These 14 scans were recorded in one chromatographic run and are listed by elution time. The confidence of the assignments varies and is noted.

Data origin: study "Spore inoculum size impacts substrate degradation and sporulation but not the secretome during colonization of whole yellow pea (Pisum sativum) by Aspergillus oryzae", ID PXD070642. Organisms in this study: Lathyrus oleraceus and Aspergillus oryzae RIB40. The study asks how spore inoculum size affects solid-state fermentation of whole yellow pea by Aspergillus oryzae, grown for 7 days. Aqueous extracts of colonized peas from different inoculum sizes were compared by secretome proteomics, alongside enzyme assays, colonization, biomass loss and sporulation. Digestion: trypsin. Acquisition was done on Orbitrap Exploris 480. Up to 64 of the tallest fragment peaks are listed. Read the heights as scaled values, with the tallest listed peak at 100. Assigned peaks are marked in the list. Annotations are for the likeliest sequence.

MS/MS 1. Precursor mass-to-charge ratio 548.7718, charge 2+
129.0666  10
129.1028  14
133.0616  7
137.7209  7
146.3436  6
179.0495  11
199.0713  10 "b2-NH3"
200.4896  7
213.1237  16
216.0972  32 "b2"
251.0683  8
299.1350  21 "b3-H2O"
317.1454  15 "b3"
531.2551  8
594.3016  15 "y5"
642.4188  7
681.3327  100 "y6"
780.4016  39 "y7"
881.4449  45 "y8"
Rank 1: TNTVSNSAFR [0.90]
Chemical formula: C45H73N15O17
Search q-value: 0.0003
Order not shown by the fragments: T1-N2, N6-R10

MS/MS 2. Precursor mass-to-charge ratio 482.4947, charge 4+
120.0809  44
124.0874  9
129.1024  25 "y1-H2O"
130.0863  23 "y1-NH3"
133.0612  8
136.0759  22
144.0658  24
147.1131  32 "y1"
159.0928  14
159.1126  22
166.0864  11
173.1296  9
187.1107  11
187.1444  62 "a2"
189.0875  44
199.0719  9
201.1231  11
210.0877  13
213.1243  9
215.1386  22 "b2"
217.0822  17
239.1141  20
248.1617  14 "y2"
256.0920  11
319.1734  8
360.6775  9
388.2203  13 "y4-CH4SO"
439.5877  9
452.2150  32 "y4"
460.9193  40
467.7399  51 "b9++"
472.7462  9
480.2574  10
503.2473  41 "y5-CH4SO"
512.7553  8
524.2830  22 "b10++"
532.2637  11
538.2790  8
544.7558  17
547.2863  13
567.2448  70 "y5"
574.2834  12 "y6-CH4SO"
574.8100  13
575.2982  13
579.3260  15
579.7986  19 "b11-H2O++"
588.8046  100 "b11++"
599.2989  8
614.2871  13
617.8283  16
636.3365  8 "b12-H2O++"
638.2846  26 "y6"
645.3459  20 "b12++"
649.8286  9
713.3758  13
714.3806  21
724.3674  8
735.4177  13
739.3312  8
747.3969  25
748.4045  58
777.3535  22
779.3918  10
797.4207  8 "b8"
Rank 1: LTHTGSSIHLELADGM(+15.99)TK [0.99]
Chemical formula: C81H135N23O29S
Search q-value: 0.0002
Order not shown by the fragments: L1-T2, H3-I8, G15-M16

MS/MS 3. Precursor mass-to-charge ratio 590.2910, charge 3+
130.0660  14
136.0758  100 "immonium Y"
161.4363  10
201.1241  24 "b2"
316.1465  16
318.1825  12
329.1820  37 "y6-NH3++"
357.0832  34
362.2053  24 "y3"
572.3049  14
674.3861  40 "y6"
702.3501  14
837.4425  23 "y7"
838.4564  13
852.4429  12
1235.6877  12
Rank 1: LSDLTGDTEYAQLSQK [0.90]
Chemical formula: C75H121N19O30
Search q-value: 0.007
Order not shown by the fragments: L1-S2, D3-E9, A11-L13, S14-K16

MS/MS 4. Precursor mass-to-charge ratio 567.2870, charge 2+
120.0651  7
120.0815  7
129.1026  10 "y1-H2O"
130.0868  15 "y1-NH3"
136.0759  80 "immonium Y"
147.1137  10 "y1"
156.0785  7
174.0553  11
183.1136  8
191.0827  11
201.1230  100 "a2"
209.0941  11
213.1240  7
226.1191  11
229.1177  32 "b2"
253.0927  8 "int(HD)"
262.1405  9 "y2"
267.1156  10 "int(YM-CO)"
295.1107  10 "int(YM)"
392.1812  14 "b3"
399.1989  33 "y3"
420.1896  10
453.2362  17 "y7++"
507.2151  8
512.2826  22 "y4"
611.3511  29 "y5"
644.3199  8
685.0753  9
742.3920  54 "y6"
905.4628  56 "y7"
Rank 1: DLYMVIHDK [0.99]
Chemical formula: C51H80N12O15S
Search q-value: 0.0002
Order not shown by the fragments: D1-L2

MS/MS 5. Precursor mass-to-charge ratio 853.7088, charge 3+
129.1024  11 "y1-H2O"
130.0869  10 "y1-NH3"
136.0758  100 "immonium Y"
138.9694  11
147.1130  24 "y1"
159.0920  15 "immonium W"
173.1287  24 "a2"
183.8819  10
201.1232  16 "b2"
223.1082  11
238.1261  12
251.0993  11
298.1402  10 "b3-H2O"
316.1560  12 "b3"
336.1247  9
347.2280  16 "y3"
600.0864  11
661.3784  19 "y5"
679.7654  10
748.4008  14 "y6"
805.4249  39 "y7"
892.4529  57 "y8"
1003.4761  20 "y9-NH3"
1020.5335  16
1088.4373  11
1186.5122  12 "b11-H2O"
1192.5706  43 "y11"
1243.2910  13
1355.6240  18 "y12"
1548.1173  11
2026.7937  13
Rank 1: VTDYSTGTEYSYGDQSGSWQSIK [0.90]
Chemical formula: C111H159N27O43
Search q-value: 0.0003
Order not shown by the fragments: V1-T2, Y4-S11, G13-Q15, W19-Q20, S21-I22

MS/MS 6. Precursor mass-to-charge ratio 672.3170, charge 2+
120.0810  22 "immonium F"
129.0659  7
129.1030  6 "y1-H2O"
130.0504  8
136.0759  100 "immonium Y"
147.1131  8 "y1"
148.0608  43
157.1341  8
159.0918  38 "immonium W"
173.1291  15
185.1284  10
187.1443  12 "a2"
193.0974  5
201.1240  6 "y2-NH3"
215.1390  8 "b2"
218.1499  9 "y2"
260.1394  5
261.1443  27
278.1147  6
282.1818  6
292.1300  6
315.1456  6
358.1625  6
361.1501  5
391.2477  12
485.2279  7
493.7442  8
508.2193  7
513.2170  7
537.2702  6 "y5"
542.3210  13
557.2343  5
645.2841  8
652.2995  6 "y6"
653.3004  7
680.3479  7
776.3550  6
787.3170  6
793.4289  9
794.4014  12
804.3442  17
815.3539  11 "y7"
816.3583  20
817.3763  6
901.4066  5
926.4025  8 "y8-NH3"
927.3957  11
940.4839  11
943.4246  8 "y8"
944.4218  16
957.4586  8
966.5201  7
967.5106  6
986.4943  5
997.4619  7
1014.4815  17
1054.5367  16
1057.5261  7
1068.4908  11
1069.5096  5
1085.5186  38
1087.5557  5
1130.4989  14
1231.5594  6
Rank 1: ITWQYDGFDAK [0.99]
Chemical formula: C63H86N14O19
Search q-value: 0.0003
Order not shown by the fragments: I1-T2, G7-D9

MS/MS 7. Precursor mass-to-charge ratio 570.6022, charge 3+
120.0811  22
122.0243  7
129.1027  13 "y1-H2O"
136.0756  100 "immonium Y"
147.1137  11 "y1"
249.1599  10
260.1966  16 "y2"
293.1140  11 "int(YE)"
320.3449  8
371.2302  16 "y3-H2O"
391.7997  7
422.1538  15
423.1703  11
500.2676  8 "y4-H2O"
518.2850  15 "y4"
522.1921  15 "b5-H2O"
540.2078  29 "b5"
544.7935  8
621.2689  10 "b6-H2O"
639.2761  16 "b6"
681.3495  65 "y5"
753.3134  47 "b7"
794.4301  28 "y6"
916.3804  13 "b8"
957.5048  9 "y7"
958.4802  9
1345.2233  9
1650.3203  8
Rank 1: AHDDTVNYLYEELK [0.99]
Chemical formula: C76H112N18O27
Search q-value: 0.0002
Order not shown by the fragments: A1-T5

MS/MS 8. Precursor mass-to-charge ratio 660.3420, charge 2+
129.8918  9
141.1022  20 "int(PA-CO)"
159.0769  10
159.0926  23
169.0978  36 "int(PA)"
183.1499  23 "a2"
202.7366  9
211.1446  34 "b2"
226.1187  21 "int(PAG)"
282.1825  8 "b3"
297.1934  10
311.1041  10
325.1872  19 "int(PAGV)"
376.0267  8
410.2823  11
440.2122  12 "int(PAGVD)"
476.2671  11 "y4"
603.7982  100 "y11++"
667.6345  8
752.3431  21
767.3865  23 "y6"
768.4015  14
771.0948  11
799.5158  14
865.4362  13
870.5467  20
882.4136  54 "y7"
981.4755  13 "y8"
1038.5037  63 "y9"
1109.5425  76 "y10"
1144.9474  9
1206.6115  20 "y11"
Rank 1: LPAGVDQYLGMR [0.99]
Chemical formula: C58H94N16O17S
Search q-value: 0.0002
Order not shown by the fragments: Q7-Y8, L9-R12

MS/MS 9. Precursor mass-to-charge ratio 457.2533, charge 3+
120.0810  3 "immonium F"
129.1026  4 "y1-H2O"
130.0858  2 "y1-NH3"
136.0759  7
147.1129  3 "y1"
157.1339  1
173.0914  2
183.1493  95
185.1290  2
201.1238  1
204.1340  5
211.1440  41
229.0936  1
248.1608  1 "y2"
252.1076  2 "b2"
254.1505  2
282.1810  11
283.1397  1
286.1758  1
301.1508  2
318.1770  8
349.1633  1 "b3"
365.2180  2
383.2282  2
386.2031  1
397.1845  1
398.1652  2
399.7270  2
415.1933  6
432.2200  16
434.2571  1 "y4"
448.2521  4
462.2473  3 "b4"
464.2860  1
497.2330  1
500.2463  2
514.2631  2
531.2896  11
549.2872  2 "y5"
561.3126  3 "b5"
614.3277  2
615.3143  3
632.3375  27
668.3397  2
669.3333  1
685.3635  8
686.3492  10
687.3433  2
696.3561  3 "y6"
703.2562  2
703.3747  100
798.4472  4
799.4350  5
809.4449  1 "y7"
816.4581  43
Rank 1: HNPLVLFDSVTK [0.90]
Chemical formula: C63H100N16O18
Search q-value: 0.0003
Order not shown by the fragments: H1-N2, S9-V10

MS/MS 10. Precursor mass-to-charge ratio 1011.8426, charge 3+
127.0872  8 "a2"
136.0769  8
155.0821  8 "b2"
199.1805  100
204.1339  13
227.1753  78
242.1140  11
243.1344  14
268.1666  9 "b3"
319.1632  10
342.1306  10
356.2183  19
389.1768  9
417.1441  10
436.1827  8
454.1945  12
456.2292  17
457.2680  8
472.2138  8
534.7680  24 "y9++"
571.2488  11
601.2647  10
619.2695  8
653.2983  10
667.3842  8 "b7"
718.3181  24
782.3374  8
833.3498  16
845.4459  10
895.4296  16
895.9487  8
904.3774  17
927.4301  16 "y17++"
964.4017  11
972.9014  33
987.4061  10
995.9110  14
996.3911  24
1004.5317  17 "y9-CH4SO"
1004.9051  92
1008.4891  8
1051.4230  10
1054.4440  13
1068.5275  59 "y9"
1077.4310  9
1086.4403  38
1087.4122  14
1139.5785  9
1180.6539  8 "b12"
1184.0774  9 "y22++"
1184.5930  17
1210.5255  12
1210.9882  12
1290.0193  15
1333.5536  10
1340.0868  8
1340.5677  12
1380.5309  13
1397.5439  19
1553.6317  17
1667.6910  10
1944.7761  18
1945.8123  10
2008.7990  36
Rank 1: GPLASQLGLELTPM(+15.99)GDINAAPPM(+15.99)HQTSVR [0.60]

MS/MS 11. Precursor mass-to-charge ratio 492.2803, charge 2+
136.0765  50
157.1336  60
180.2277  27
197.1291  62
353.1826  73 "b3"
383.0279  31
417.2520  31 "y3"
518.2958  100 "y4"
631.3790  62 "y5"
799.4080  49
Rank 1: (-17.03)-QQLLTEIR [0.90]
Chemical formula: C43H74N12O14
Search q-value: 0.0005
Order not shown by the fragments: Q1-L3, E6-R8

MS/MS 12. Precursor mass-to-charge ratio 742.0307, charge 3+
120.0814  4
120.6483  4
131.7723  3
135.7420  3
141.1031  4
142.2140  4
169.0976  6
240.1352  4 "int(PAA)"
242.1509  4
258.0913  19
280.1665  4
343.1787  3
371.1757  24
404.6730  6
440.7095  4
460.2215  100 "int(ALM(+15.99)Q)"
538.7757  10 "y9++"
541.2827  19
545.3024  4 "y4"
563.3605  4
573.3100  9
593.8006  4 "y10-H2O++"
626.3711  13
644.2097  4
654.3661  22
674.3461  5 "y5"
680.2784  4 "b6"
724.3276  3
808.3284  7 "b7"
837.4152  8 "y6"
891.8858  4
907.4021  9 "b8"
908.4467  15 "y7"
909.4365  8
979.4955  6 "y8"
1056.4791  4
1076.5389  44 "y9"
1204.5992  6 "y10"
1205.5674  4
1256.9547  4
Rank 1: C(+57.02)STALM(+15.99)QVLQPAAYEEQIR [0.99]
Chemical formula: C94H154N26O32S2
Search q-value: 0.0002
Order not shown by the fragments: C1-M6, E16-R19

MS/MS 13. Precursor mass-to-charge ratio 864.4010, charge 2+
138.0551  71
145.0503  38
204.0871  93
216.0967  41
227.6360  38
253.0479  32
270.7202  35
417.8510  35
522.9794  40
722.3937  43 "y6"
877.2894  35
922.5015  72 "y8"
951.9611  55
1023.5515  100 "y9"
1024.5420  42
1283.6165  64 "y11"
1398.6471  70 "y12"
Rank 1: GGSQDEMTSLTEFLGR [0.90]
Chemical formula: C71H114N20O28S
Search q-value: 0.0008
Order not shown by the fragments: G1-Q4, E6-M7, S9-L10, T11-R16

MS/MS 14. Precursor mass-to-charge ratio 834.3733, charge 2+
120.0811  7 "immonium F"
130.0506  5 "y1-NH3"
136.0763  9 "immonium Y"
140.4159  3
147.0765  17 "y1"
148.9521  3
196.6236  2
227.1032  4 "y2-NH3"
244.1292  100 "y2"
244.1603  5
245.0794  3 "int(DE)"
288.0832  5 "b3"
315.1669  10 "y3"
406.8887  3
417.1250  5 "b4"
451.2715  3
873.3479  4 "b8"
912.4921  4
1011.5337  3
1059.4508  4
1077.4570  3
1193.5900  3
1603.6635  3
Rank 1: DGDEVDELGFIYAPQ [0.99]
Chemical formula: C74H106N16O28
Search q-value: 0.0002
Order not shown by the fragments: D1-D3, V5-L8, G9-Y12